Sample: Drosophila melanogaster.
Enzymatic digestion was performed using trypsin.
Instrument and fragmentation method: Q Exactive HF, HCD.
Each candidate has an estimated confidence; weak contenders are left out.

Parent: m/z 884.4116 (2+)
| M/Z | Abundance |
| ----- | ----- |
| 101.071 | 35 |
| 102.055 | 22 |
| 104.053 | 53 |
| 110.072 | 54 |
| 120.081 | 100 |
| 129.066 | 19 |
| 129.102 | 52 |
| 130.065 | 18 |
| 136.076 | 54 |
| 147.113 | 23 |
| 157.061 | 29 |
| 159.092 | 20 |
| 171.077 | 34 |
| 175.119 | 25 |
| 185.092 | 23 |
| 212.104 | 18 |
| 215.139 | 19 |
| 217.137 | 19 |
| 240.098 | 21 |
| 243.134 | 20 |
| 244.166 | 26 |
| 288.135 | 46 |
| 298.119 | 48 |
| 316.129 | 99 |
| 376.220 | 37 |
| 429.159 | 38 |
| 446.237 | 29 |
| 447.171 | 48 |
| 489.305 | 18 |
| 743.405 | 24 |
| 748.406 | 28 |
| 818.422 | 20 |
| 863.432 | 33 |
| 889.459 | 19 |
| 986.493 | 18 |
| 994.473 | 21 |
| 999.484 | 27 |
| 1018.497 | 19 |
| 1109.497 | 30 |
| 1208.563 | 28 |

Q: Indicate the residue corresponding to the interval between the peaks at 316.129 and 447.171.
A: The spacing of 131.042 matches methionine (M), whose residue mass is 131.040.

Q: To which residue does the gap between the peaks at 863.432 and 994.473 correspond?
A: Taking the difference yields 131.041, in agreement with methionine (M), residue mass 131.040.

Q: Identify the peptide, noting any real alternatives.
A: EWMIVDMN(deam)GMALTQK, probability 99%

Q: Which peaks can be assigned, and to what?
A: 101.071 Imm-Q, 102.055 a1, 104.053 Imm-M, 129.102 y1-H2O, 147.113 y1, 159.092 Imm-W, 215.139 internal LT, 288.135 a2, 298.119 b2-H2O, 316.129 b2, 376.220 y3, 429.159 b3-H2O, 447.171 b3, 489.305 y4, 748.406 y7, 863.432 y8, 994.473 y9, 1109.497 y10, 1208.563 y11

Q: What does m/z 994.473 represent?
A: The ion y9 gives the peak at m/z 994.473; it corresponds to the last 9 residues (MNGMALTQK), charge 1+.

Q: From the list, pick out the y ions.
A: y1, y3, y4, y7, y8, y9, y10 and y11.

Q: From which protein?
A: Molybdenum cofactor sulfurase (mal, Q9VRA2), residues 547 to 561.